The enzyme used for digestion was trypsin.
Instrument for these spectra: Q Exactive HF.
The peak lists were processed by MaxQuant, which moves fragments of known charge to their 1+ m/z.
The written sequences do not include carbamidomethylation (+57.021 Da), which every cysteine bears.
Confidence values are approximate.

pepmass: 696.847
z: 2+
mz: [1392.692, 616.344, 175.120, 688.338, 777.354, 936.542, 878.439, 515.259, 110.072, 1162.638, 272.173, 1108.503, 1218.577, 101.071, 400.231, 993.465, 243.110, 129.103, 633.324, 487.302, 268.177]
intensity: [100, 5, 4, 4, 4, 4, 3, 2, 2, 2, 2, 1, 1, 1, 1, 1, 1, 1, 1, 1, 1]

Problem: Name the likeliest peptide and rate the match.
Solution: KRDDFDEQLAR, probability 99%

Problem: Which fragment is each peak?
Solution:
y1: 175.120
y4: 487.302
y5: 616.344
y7: 878.439
y8: 993.465
y9: 1108.503
b3: 400.231
b4: 515.259
b6: 777.354
b10: 1218.577
b2-NH3: 268.177
precursor-NH3++: 688.338
precursor: 1392.692
imm. Q: 101.071

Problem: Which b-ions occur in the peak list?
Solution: b3, b4, b6 and b10.

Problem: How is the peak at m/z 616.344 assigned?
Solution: m/z 616.344 is labelled y5, which refers to the last 5 residues (EQLAR), charge 1+.

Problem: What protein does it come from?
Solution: Oxidoreductase (SRIMR7_21895, A0ABY3Z8M3), residues 119 to 129.

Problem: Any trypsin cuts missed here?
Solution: 2 found, after K1 and R2.